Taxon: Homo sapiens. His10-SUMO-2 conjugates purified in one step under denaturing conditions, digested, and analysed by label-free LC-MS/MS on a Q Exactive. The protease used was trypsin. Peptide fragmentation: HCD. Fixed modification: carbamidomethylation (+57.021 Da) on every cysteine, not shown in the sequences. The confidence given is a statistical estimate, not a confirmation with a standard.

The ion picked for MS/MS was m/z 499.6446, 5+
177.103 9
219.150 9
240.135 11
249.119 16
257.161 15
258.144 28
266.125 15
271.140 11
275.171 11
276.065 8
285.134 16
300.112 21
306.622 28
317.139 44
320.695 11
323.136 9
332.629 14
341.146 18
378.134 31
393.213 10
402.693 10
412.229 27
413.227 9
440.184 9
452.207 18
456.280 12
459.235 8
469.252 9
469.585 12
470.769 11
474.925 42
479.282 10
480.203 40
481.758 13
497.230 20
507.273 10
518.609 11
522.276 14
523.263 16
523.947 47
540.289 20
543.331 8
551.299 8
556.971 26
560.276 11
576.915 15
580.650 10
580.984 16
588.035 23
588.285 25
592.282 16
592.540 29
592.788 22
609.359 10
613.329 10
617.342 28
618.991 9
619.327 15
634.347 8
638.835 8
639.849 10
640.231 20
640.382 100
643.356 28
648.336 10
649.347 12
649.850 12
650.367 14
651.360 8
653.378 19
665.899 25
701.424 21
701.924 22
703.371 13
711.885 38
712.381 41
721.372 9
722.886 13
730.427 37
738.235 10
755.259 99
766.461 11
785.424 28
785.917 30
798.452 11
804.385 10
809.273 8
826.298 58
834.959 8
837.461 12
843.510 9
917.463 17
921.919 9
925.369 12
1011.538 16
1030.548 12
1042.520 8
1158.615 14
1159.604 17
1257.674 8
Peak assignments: 755.259 [b5], 826.298 [b6], 523.947 [y12+++], 317.139 [b2], 474.925 [y11+++], 712.381 [y11++ isotope], 480.203 [b3], 711.885 [y11++], 378.134 [b5++], 643.356 [y10++], 785.424 [y12++], 258.144 [y2-NH3], 412.229 [y3], 556.971 [y13+++], 300.112 [b2-NH3], 540.289 [y4], 640.231 [b4], 653.378 [y5], 452.207 [a3], 285.134 [int FH], 580.984 [y14+++ isotope], 523.263 [y4-NH3], 257.161 [y2-H2O], 266.125 [int QH], 619.327 [y15+++ isotope], 576.915 [b13+++], 522.276 [y4-H2O], 703.371 [y11-NH3++], 925.369 [b7], 766.461 [y6], 275.171 [y2], 580.650 [y14+++], 738.235 [b5-NH3], 618.991 [y15+++], 809.273 [b6-NH3], 834.959 [y13++], 634.347 [y10-H2O++], 276.065 [int CD]
Proposed peptide: CRYCDAVFHERYALIQHQK
ID confidence: 0.99
PTMs: only the fixed ones
Formula: C109H164N34O30S2
Mass error: +2.9 ppm
Protein match: Transcriptional repressor CTCF (CTCF, P49711)